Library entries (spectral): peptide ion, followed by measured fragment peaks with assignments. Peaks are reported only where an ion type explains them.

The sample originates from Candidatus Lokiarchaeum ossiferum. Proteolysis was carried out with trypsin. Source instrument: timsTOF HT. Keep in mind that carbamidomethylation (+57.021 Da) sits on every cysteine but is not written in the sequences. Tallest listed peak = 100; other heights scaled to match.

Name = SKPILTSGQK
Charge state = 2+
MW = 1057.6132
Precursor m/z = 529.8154
peak_mz | intensity | ion
:-: | :-: | :-:
419.226 | 3 | y4
422.248 | 19 | y8²⁺
520.268 | 5 | y5
521.298 | 3 | p-NH3²⁺
615.350 | 3 | y6-H2O
633.358 | 25 | y6
746.441 | 9 | y7
826.470 | 3 | y8-NH3
843.495 | 100 | y8
$$$$
Match probability: 0.99